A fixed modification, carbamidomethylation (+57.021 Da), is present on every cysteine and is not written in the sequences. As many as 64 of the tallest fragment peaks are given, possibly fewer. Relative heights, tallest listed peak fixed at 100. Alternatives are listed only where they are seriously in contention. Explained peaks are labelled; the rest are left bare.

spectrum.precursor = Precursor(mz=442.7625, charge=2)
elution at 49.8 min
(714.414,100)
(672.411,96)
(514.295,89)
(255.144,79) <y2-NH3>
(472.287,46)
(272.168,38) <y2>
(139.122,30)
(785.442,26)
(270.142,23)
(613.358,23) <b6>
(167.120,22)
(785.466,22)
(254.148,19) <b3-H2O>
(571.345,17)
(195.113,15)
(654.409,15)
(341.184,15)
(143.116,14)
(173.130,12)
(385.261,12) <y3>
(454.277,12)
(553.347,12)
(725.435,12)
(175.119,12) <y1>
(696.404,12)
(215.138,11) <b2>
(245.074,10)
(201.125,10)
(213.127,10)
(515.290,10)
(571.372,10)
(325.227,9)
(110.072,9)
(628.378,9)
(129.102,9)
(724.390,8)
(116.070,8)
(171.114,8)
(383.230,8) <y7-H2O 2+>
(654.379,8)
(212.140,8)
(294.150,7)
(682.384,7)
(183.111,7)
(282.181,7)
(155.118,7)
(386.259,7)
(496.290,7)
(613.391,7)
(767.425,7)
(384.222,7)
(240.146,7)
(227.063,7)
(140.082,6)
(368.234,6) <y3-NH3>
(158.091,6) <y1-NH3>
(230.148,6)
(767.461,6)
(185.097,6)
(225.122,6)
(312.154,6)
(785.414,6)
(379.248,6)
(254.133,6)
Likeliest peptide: TLGDLIPR 0.95
Mods: none | Chemical formula: C39H69N11O12 | Calculated monoisotopic mass: 883.5127 Da | Bond coverage: 4 of 7 | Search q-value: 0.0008

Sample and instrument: Protease for the digest: trypsin.